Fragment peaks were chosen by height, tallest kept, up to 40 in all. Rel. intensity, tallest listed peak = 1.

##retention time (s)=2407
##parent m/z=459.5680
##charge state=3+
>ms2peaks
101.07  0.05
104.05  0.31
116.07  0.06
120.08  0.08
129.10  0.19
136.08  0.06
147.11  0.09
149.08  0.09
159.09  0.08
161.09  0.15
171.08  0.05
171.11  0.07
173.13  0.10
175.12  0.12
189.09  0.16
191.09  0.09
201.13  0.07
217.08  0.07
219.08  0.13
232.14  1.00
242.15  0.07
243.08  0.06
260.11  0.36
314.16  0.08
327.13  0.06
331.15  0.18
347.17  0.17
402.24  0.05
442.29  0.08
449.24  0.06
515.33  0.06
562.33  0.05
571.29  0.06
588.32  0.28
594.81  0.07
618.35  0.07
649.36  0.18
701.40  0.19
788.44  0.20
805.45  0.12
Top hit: TSPNDMIDDIKK, 90%
Modified residues: none
Elemental formula: C57H97N15O22S
Precursor error: +12.2 ppm
Intensity explained: 17%
Bonds covered: 3 of 11
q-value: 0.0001
Organism: Leuconostoc gelidum
Observed mass: 1375.682 Da
Assignments: 104.05 [immonium M]; 147.11 [y1]; 161.09 [a2]; 171.08 [b2-H2O]; 189.09 [b2]; 594.81 [y10^2]; 618.35 [y5]

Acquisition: Cleaved with trypsin. MS/MS on Q Exactive HF-X, fragmentation by HCD.